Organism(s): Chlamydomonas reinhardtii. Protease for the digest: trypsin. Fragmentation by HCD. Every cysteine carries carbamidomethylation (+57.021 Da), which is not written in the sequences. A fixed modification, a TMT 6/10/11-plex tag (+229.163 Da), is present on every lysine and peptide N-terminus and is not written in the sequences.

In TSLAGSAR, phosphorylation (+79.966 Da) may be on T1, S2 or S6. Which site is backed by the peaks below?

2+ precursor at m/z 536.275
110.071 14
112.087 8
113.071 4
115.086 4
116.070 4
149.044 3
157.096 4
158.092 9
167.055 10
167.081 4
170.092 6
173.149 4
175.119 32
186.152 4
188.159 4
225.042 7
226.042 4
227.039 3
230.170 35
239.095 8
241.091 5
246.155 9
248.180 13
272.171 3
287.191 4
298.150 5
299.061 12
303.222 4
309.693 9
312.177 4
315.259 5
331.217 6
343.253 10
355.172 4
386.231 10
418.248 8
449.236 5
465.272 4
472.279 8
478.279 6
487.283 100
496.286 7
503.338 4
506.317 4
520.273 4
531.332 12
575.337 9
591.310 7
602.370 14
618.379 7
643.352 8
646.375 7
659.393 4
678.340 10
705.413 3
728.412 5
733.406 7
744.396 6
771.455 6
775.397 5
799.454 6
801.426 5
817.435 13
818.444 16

b2 at 418.248, b3 at 531.332 and b4 at 602.370 will fit S6 but will not fit S2. With the modification on S6 there is a fit to b2 at 418.248, b3 at 531.332 and b4 at 602.370; with it on T1 there is not. Position of the modification: S6. Written out: TSLAGS[Phospho]AR.

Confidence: confident
Annotated peaks: y1 175.119; y2 246.155; b1 331.217; b2 418.248; b3 531.332; b4 602.370; b5 659.393; y1-NH3 158.092; y7-H3PO4 643.352; b6-H3PO4 728.412; b7-H3PO4 799.454; a1 303.222; a3 503.338; p-H3PO4²⁺ 487.283; immonium R-NH3 112.087; tag ion 230.170